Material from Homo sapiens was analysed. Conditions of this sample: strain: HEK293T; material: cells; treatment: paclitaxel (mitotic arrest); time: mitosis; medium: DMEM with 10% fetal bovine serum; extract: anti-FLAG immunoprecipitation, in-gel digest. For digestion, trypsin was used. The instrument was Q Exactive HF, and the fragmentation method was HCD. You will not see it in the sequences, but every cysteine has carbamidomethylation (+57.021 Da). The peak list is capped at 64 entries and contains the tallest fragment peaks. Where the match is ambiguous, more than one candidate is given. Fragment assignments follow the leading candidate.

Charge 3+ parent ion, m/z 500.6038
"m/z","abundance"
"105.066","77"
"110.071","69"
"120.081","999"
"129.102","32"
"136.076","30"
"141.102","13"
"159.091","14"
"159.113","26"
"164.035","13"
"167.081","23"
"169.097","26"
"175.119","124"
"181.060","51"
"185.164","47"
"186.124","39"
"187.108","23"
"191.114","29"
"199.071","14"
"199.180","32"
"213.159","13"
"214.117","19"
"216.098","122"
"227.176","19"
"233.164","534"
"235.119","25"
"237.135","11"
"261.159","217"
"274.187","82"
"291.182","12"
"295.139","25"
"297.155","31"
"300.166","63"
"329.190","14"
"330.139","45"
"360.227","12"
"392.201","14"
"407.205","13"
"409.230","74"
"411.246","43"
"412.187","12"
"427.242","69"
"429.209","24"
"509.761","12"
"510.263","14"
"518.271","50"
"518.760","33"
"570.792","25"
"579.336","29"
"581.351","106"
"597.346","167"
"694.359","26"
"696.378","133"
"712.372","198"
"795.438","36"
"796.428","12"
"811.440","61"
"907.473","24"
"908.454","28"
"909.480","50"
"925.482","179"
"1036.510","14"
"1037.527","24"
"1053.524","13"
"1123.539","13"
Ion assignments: 120.081 = immonium F, 233.164 = a2, 261.159 = b2, 712.372 = y6, 925.482 = y8, 597.346 = y5, 175.119 = y1, 216.098 = int(SQ), 274.187 = y2, 409.230 = y3-18, 427.242 = y3, 110.071 = immonium H, 811.440 = y7, 518.271 = y9-18^2+, 185.164 = int(LV-28), 330.139 = int(SQN), 186.124 = int(NV-28), 518.760 = y9-17^2+, 908.454 = y8-17, 694.359 = y6-18, 169.097 = int(VS-18), 159.113 = int(VS-28), 570.792 = y10^2+, 907.473 = y8-18, 429.209 = int(VSQN), 187.108 = int(VS), 214.117 = int(NV), 1036.510 = y9-17, 1123.539 = y10-17, 213.159 = int(LV), 360.227 = b3
Putative peptide: FLVSQNVDGLH(+15.99)VR
Match confidence: 75%
Lower-ranked matches: another sequence or form - 25%